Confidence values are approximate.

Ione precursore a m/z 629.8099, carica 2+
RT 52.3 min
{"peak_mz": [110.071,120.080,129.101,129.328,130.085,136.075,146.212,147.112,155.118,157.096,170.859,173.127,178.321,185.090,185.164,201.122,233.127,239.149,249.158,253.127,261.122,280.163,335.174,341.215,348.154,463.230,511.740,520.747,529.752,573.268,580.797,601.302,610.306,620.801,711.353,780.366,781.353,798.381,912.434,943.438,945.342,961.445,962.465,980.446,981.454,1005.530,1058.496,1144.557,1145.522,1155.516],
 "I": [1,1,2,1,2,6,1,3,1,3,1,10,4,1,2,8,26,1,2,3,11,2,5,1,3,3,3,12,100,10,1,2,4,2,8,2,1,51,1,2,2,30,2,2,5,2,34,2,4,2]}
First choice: LSPYSTFQGMK (prob. 99%)
Modified residues: none
Formula: C57H87N13O17S
Calculated mass: 1257.6064 Da
Error: -0.9 ppm
Intensity explained: 82%
Bond coverage: 10 of 10
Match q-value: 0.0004
Neutral mass: 1257.605 Da
Ion assignments: 147.112 -> y1, 335.174 -> y3, 463.230 -> y4, 610.306 -> y5, 711.353 -> y6, 798.381 -> y7, 961.445 -> y8, 1058.496 -> y9, 529.752 -> y9++, 1145.522 -> y10, 573.268 -> y10++, 201.122 -> b2, 981.454 -> b9, 129.101 -> y1-H2O, 130.085 -> y1-NH3, 261.122 -> y2-NH3, 780.366 -> y7-H2O, 781.353 -> y7-NH3, 943.438 -> y8-H2O, 520.747 -> y9-H2O++, 280.163 -> b3-H2O, 173.127 -> a2, 620.801 -> parent-H2O++, 348.154 -> int(SPY), 120.080 -> immonium F, 136.075 -> immonium Y

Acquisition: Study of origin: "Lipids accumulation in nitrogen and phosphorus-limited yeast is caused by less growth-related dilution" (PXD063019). Organisms in this study: Yarrowia lipolytica and Rhodotorula toruloides. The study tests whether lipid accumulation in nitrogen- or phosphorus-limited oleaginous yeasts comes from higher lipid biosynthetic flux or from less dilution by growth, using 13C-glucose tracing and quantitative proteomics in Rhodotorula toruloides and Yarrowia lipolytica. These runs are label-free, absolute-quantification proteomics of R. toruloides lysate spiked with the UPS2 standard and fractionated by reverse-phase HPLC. Experimental condition: strain: IFO0880; material: cells; method: label-free data-dependent acquisition, Orbitrap Fusion Lumos. Proteolysis: trypsin. The peptide ions were fragmented by HCD.